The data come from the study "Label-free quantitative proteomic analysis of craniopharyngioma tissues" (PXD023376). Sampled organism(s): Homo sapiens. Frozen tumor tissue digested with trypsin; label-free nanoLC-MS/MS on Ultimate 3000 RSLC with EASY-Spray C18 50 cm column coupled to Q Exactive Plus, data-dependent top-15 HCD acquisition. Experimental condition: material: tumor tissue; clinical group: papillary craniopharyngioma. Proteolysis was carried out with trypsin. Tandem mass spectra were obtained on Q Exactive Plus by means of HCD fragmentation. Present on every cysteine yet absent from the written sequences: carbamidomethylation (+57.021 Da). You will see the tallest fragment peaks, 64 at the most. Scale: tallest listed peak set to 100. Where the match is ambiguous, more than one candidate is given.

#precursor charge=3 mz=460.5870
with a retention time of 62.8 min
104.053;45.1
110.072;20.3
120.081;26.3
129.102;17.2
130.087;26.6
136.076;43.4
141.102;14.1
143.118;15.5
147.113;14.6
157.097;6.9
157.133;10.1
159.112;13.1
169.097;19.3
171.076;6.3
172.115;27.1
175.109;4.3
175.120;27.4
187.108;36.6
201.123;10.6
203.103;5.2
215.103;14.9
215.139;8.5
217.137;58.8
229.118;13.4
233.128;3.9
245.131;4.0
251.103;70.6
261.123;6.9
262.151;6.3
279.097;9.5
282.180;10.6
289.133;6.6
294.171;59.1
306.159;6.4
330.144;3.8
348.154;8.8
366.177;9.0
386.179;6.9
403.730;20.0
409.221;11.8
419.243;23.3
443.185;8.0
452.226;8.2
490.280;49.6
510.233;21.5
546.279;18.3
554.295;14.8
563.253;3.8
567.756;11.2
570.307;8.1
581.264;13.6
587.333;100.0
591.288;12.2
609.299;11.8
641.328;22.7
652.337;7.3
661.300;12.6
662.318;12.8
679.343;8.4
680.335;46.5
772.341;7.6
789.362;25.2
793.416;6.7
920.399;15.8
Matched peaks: {"175.120": "y1", "306.159": "y2", "419.243": "y3", "490.280": "y4", "587.333": "y5", "294.171": "y5++", "229.118": "b2", "366.177": "b3", "510.233": "b5", "609.299": "b6", "680.335": "b7", "793.416": "b8", "289.133": "y2-NH3", "570.307": "y5-NH3", "591.288": "b6-H2O", "201.123": "a2", "652.337": "a7", "141.102": "PA-CO internal", "159.112": "SV-CO internal", "169.097": "PA internal", "187.108": "SV internal", "217.137": "IM-CO internal", "245.131": "IM internal", "282.180": "ALP internal", "104.053": "imm M", "110.072": "imm H"}
Sequence: VEHGSVALPAIMR, probability 0.99
Mods: none
Molecular formula: C60H102N18O17S
Calculated monoisotopic mass: 1378.7391 Da
Mass error: +0.0 ppm
Share of listed intensity explained: 53%
Backbone bonds with an ion: 10 of 12
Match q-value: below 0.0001
Source protein: Talin-1 (TLN1, Q9Y490)
Position in protein: 442-454
Precursor neutral mass: 1378.739 Da
Order not shown by the fragments: V1-E2, G4-S5